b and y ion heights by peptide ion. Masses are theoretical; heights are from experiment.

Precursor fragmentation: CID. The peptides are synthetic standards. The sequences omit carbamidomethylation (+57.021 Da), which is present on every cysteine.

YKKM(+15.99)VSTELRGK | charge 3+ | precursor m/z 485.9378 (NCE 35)
237.163	70	y4++
292.166	209	b2
301.685	70	y5++
333.686	93	b5++
352.208	116	y6++
360.235	70	y3
377.202	163	b6++
395.725	116	y7++
420.261	70	b3
427.726	70	b7++
445.259	70	y8++
473.319	256	y4
492.247	46	b8++
518.776	186	y9++
567.296	46	b4
582.824	999	y10++
602.362	302	y5
626.840	70	b10++
646.871	163	y11++
655.350	232	b11++
666.364	70	b5
703.410	349	y6
753.396	23	b6
790.442	139	y7
889.510	23	y8
1036.546	23	y9

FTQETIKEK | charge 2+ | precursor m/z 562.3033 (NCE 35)
249.123	225	b2
259.171	22	y4++
276.155	146	y2
377.182	45	b3
404.250	292	y3
424.729	22	b7++
438.245	393	y7++
489.251	999	b8++
506.225	168	b4
517.334	247	y4
607.272	56	b5
618.382	517	y5
720.356	67	b6
747.425	662	y6
848.451	56	b7
875.483	763	y7
976.531	101	y8
977.494	303	b8

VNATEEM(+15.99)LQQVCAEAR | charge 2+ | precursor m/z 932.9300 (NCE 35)
375.199	80	y3
386.203	20	b4
446.236	180	y4
515.246	40	b5
606.266	999	y5
611.289	10	y10++
644.289	60	b6
675.811	30	y11++
705.335	500	y6
740.332	20	y12++
791.324	210	b7
826.374	230	y14++
833.393	569	y7
883.396	80	y15++
904.408	470	b8
961.452	450	y8
1032.467	250	b9
1074.536	230	y9
1160.525	240	b10
1221.571	170	y10
1259.594	539	b11
1350.614	250	y11
1419.624	120	b12
1479.657	100	y12
1490.661	120	b13
1580.704	30	y13
1619.704	120	b14
1690.741	80	b15